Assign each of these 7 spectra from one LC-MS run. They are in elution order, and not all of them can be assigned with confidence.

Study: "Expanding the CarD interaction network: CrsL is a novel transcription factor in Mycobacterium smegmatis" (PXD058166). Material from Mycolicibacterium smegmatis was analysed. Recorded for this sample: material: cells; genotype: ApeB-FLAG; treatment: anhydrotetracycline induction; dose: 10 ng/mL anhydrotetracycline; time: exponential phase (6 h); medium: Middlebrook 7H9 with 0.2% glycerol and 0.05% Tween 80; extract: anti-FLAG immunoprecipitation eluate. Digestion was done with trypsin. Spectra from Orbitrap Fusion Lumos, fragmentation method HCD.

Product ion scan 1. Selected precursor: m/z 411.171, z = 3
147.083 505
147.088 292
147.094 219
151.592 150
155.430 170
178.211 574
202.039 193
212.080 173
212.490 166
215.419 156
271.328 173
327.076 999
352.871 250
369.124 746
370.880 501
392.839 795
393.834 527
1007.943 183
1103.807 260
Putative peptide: unknown

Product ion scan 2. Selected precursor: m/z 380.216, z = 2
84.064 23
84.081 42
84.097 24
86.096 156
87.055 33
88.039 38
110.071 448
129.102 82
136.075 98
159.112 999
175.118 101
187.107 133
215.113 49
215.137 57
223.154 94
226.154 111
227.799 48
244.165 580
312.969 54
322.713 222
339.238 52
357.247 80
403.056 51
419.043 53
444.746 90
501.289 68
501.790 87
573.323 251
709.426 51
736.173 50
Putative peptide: none found

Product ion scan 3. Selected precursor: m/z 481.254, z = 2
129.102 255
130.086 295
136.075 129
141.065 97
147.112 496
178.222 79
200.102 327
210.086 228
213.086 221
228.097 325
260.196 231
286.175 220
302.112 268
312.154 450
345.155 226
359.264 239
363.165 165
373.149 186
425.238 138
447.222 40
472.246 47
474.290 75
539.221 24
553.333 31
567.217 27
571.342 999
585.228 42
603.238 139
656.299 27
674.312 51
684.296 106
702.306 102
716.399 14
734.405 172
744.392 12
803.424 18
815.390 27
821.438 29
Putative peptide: none found

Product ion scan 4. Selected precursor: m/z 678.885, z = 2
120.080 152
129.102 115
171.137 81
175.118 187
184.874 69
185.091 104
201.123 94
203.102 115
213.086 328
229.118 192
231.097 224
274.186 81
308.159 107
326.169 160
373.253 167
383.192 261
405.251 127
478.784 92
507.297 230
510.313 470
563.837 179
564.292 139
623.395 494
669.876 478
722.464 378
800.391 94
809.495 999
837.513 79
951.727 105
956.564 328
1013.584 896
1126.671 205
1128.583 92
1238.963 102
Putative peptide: ETLGFSVLHVVR
Estimated confidence: 99%
Alternatives: -
Elemental formula: C62H101N17O17 | Bonds covered: 10 of 11 | Taxon: Mycolicibacterium smegmatis
Fragment annotation:
120.080	Imm-F
175.118	y1
203.102	a2
213.086	b2-H2O
231.097	b2
274.186	y2
326.169	b3-H2O
373.253	y3
383.192	b4-H2O
405.251	y7²⁺
478.784	y8²⁺
507.297	y9²⁺
510.313	y4
563.837	y10²⁺
623.395	y5
669.876	precursor-H2O²⁺
722.464	y6
809.495	y7
956.564	y8
1013.584	y9
1126.671	y10

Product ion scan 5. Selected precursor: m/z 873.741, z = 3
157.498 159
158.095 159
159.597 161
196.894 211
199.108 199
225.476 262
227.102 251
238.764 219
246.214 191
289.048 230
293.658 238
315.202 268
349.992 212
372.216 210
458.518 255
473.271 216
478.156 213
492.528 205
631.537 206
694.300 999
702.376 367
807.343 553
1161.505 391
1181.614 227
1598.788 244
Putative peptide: FGPYVTEVLPEPEDGGDDGTAGTPAK
Estimated confidence: 60%
Alternatives: something unlisted 40%
Fragment annotation:
199.108	int TP
227.102	int PE
315.202	y3
473.271	y5
694.300	y15²⁺
702.376	y8
807.343	y17²⁺
1161.505	y13

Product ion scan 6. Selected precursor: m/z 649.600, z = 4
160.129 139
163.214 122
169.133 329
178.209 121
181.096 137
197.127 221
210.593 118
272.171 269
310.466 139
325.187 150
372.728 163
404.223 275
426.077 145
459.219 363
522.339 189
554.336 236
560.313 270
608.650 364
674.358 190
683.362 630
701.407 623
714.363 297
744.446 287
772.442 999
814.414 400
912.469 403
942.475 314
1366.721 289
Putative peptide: LRGGAVFAPVFDPVQVEVGFHTPR
Estimated confidence: 90%
Alternatives: -
Elemental formula: C121H183N33O31 | Bonds covered: 8 of 23 | Taxon: Mycolicibacterium smegmatis
Fragment annotation:
169.133	int PV-CO
197.127	int PV
272.171	y2
325.187	int PVQ
459.219	int PVFD
554.336	b6
608.650	y16³⁺
674.358	y12-H2O²⁺
683.362	y12²⁺
701.407	b7
714.363	y6
744.446	a8
772.442	b8
814.414	y14²⁺
912.469	y16²⁺
942.475	y8

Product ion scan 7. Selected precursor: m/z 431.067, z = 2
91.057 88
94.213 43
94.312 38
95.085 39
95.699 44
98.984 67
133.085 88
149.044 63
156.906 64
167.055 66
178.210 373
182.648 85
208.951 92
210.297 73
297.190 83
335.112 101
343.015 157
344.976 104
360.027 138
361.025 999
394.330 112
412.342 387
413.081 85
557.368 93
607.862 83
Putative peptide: unknown